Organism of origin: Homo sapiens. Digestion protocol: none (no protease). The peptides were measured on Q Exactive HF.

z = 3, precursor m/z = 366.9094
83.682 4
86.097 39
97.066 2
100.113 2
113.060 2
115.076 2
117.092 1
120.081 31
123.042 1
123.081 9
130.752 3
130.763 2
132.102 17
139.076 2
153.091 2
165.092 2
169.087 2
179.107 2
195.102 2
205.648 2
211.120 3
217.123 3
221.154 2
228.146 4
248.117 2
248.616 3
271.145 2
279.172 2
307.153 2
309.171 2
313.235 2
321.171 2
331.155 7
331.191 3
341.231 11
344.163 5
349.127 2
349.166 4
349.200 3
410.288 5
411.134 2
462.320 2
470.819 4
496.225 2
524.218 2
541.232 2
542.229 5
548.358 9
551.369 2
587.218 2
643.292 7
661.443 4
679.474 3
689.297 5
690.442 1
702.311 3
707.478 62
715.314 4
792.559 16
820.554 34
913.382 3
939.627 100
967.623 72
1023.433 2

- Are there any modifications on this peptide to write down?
  None to report.

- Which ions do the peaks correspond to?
  * 132.102 = y1 +L
* 279.172 = y2 +F
* 548.358 = y4 +RL
* 661.443 = y5 +L
* 228.146 = b2 +AR
* 341.231 = b3 +L
* 551.369 = b5 +PL
* 820.554 = b7 +RL
* 967.623 = b8 +F
* 211.120 = b2-NH3
* 690.442 = b6-NH3
* 313.235 = a3
* 792.559 = a7
* 939.627 = a8
* 86.097 = imm(L/I)
* 120.081 = imm(F)

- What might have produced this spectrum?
  ARLPLRLFL [0.99]

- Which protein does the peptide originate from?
  Stearoyl-CoA desaturase (SCD, O00767), residues 130 to 138.